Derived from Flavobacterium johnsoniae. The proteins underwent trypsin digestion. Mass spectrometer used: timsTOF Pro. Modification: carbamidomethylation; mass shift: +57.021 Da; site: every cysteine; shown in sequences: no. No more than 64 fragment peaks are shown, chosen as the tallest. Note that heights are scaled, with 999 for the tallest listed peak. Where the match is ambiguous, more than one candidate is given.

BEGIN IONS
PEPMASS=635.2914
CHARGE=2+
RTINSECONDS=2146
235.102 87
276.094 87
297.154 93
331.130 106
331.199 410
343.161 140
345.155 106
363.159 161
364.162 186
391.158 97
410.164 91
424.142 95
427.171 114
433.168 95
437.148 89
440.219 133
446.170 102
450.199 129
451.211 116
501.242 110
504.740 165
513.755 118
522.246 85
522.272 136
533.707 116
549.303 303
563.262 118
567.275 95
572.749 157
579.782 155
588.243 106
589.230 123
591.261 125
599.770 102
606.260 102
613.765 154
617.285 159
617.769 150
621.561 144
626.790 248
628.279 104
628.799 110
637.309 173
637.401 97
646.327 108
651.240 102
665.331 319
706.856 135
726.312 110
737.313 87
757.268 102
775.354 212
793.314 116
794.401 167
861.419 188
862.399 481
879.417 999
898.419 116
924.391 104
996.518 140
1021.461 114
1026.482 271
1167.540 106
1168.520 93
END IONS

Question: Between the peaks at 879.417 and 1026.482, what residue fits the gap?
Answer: The observed gap, 147.065, agrees with the residue mass of phenylalanine (F), 147.068.

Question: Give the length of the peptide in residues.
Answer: Residues: 12.

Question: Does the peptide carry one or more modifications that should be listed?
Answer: Yes, as follows: deamidation on N7.

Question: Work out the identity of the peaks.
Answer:
ion	m/z
y3	331.199
b4	391.158
y8 2+	440.219
y9-H2O 2+	504.740
y9 2+	513.755
y5	549.303
b6-H2O	588.243
b6-NH3	589.230
y11-NH3 2+	591.261
y11 2+	599.770
b6	606.260
precursor-NH3 2+	626.790
y6-H2O	646.327
y7-NH3	775.354
y8-H2O	861.419
y8-NH3	862.399
y8	879.417
y9	1026.482

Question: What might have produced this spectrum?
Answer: {"AGDFSQN(+0.98)AFSPK": 0.95}

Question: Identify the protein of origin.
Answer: Iron complex outermembrane recepter protein (SAMN05444388_11291, A0A1M5TY00), residues 553 to 564.